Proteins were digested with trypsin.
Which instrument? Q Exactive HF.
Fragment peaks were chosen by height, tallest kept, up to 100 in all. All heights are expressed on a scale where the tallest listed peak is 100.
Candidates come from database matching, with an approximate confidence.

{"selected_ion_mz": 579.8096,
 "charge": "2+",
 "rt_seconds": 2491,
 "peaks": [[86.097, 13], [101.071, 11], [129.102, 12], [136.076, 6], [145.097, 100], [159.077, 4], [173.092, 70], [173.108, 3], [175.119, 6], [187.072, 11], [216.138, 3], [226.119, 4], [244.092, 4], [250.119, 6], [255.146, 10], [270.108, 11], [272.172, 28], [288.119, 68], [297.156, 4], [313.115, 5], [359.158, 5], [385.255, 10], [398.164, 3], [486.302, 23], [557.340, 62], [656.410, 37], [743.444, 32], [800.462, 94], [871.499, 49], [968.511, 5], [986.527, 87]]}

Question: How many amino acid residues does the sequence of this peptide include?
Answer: The peptide is 12 residues long.

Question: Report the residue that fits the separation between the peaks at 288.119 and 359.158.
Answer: The residue mass of alanine (A) is 71.037, which matches the gap of 71.039.

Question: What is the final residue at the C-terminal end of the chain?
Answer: It is arginine (R).

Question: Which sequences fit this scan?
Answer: TADAGSVATLPR (confidence 99%)

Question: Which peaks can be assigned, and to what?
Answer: immonium L/I 86.097, a2 145.097, AD-CO internal 159.077, b2 173.092, y1 175.119, AD internal 187.072, DAG internal 244.092, y2-NH3 255.146, b3-H2O 270.108, y2 272.172, b3 288.119, b4 359.158, y3 385.255, b5-H2O 398.164, y4 486.302, y5 557.340, y6 656.410, y7 743.444, y8 800.462, y9 871.499, y10-H2O 968.511, y10 986.527

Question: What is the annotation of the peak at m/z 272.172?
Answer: The peak at m/z 272.172 is the ion y2, which here means the last 2 residues (PR), charge 1+.